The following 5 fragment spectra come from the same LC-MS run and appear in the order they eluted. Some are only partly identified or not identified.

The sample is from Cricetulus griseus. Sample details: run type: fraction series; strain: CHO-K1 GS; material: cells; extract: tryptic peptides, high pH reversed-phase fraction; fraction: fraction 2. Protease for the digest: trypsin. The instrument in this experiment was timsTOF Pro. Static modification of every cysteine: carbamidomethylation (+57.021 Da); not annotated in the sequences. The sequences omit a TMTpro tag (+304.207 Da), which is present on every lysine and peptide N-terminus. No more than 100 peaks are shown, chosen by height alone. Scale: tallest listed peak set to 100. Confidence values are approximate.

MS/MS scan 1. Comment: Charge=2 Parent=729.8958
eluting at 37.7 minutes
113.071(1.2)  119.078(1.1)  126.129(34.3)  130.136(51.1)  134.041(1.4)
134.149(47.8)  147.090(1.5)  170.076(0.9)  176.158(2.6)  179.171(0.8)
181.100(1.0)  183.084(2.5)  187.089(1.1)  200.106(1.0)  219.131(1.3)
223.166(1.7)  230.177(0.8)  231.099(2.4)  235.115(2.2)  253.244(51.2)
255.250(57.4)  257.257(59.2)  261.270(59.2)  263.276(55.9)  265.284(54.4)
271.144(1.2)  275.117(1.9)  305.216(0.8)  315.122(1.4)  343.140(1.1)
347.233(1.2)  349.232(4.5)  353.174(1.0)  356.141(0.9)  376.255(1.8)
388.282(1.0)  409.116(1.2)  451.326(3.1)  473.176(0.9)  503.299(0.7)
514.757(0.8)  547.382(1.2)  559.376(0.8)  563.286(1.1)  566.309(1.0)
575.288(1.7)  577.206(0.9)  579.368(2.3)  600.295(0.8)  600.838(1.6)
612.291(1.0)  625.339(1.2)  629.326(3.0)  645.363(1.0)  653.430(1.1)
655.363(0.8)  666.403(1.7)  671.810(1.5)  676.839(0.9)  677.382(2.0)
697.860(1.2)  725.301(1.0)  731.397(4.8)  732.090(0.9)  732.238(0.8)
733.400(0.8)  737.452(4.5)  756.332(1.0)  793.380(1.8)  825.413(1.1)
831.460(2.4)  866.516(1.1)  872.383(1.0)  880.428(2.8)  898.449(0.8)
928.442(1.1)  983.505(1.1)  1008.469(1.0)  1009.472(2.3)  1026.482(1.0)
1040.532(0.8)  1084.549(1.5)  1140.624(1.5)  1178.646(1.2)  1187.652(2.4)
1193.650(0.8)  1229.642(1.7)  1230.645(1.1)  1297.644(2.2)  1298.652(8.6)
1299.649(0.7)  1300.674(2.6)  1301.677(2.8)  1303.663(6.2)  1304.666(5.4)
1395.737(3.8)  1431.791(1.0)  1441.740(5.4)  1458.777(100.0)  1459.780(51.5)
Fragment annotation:
451.326 → y1 +K
579.368 → y2 +Q
666.403 → y3 +S
737.452 → y4 +A
793.380 → b4
880.428 → b5 +S
1008.469 → b6 +Q
575.288 → b2-18
1458.777 → parent
126.129 → reporter ion
130.136 → reporter ion
134.149 → reporter ion
1459.780 → parent 13C
Rank 1: CQEASQK - high, 90%
Modifications: only the fixed ones
Error: -1.6 ppm
Intensity explained: 39%
Cleavages seen: 4 of 6
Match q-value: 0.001
Measured neutral mass: 1457.777 Da

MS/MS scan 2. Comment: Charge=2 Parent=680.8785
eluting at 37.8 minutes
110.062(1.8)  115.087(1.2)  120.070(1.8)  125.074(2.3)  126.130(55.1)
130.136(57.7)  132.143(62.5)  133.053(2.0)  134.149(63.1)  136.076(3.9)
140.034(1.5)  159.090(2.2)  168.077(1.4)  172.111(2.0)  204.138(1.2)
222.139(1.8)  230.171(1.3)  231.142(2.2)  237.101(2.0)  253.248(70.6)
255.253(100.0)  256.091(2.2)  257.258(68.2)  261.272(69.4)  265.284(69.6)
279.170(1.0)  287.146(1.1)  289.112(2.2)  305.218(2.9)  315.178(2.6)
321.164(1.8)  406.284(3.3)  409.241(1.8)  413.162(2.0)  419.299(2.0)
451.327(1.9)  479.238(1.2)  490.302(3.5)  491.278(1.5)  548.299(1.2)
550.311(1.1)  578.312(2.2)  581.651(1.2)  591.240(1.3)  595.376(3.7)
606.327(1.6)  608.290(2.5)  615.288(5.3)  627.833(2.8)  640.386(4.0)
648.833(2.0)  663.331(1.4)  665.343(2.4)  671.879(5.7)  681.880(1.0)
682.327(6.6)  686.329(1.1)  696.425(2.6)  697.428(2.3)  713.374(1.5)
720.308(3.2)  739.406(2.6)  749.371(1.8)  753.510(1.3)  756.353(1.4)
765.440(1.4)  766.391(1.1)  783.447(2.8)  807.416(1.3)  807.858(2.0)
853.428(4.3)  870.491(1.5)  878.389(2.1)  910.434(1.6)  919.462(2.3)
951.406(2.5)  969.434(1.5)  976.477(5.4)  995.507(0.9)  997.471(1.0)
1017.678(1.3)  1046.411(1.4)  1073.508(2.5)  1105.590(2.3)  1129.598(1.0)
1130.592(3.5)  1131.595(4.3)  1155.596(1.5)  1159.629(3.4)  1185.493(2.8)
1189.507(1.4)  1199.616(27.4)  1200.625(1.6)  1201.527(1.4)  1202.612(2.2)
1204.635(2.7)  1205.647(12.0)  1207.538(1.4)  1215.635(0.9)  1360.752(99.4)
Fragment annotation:
451.327 → y1 +K
595.376 → y3 +SG
696.425 → y4 +T
783.447 → y5 +S
870.491 → y6 +S
491.278 → b2 +AD
578.312 → b3 +S
665.343 → b4 +S
766.391 → b5 +T
853.428 → b6 +S
910.434 → b7 +G
765.440 → y5-18
550.311 → a3
671.879 → parent-18(2+)
1360.752 → parent
305.218 → intact tag
126.130 → reporter ion
130.136 → reporter ion
132.143 → reporter ion
134.149 → reporter ion
697.428 → y4 13C
Rank 1: ADSSTSGK - high, 90%
Modifications: only the fixed ones
Error: -4.9 ppm
Intensity explained: 40%
Cleavages seen: 6 of 7
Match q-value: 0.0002
Measured neutral mass: 1359.742 Da

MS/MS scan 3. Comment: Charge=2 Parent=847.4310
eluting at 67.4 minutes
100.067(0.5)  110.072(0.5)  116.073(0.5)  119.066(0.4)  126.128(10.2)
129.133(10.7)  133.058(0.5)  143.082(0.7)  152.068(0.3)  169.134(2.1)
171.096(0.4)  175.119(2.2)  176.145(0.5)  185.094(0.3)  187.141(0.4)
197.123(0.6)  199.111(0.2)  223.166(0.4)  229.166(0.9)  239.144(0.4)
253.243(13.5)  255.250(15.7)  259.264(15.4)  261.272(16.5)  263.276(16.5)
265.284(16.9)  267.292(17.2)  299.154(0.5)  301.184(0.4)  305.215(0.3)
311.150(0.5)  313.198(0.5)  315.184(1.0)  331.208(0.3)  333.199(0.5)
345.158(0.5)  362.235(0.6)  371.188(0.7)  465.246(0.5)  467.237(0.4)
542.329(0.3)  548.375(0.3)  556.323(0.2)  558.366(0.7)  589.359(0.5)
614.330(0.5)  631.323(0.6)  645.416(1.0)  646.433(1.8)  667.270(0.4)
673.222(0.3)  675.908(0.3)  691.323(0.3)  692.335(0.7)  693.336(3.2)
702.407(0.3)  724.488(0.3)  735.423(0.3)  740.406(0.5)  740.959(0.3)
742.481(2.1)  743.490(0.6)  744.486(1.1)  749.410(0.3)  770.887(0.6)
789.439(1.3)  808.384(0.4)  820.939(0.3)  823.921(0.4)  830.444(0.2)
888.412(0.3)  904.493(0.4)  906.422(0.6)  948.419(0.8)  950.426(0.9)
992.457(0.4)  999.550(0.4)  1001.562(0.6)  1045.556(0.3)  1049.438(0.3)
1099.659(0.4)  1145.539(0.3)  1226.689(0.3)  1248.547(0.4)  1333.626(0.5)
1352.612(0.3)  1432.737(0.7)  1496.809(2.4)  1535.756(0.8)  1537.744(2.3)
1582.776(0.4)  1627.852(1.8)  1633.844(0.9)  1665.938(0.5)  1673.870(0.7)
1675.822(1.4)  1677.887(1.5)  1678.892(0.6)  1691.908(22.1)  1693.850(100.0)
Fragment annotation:
175.119 → y1 +R
693.336 → y6
992.457 → y9 +SPD
362.235 → b1 +G
558.366 → b3 +PV
702.407 → b5 +SG
789.439 → b6 +S
1333.626 → b11
1693.850 → parent
305.215 → intact tag
126.128 → reporter ion
129.133 → reporter ion
Rank 1: GPVSGSPDSMNVSR - low, 60% or something else - low, 40%
Measured neutral mass: 1692.847 Da

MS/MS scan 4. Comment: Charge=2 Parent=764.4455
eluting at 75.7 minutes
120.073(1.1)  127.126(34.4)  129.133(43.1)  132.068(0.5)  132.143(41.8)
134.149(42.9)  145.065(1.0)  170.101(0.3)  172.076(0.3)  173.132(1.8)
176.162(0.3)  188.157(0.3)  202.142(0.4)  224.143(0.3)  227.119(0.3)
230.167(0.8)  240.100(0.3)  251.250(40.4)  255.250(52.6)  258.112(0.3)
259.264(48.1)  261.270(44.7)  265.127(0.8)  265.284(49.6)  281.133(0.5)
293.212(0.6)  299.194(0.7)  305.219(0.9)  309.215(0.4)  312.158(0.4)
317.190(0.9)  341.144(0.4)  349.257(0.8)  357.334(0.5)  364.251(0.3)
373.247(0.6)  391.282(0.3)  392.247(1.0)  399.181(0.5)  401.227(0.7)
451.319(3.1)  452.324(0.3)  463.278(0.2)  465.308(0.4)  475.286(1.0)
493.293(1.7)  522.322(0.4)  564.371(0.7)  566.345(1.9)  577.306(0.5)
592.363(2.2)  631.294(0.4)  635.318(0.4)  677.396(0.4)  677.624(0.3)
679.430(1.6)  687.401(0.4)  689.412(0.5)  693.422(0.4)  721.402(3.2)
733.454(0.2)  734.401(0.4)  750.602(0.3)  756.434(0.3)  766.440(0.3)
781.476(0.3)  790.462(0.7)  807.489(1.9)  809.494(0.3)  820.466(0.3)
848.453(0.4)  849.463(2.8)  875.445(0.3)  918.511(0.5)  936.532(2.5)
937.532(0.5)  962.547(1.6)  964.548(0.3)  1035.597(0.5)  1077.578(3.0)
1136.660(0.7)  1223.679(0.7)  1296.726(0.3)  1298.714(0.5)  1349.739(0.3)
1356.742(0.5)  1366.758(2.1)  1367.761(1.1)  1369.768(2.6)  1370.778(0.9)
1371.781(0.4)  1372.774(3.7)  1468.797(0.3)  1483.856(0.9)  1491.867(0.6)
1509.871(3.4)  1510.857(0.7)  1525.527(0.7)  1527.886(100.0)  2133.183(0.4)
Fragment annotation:
451.319 → y1 +K
566.345 → y2 +D
679.430 → y3 +L
807.489 → y4 +Q
936.532 → y5 +E
1035.597 → y6 +V
392.247 → b1 +S
493.293 → b2 +T
592.363 → b3 +V
721.402 → b4 +E
849.463 → b5 +Q
962.547 → b6 +L
1077.578 → b7 +D
790.462 → y4-17
475.286 → b2-18
364.251 → a1
564.371 → a3
1527.886 → parent
127.126 → reporter ion
129.133 → reporter ion
132.143 → reporter ion
134.149 → reporter ion
452.324 → y1 13C
937.532 → y5 13C
Rank 1: STVEQLDK - high, 90%
Modifications: only the fixed ones
Error: -2.4 ppm
Intensity explained: 51%
Cleavages seen: 7 of 7
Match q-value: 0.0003
Measured neutral mass: 1526.876 Da

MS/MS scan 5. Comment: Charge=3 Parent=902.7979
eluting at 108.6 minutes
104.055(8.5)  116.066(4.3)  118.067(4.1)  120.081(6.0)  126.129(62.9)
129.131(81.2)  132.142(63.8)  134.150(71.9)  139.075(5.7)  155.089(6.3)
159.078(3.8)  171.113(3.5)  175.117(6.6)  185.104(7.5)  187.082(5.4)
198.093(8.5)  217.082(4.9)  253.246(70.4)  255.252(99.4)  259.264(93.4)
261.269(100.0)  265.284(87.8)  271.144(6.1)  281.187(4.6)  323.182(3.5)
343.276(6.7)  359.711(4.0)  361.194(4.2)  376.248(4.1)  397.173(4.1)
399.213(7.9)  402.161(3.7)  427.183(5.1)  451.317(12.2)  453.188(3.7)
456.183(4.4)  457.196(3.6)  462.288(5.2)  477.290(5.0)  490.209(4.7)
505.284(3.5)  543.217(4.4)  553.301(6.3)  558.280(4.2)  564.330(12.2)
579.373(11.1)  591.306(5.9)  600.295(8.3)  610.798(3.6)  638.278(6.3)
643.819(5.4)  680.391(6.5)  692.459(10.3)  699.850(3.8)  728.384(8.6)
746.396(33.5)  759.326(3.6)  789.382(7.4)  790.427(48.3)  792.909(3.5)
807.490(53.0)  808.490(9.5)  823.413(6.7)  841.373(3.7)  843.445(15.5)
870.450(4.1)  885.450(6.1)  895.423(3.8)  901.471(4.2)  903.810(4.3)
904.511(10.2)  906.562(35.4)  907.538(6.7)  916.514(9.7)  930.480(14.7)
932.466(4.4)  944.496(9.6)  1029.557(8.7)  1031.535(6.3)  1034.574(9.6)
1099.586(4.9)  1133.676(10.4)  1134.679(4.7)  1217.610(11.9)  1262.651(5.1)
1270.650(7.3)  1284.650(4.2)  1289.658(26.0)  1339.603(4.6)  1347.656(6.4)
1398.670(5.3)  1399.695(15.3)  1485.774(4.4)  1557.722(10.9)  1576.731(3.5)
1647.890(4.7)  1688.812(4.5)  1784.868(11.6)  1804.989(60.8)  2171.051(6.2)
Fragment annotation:
451.317 → y1 +K
680.391 → y3 +DN
843.445 → y4 +Y
930.480 → y5 +S
1029.557 → y6 +V
1399.695 → y10
376.248 → b1 +A
564.330 → b3 +ST
790.427 → b5 +PE
1284.650 → y9-18
1289.658 → b10-18
104.055 → imm M
126.129 → reporter ion
129.131 → reporter ion
132.142 → reporter ion
134.150 → reporter ion
Rank 1: ASTPEIMATTPDGTVSYDNK - high, 90%
Modifications: only the fixed ones
Error: +0.1 ppm
Intensity explained: 30%
Cleavages seen: 9 of 19
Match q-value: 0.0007
Measured neutral mass: 2705.372 Da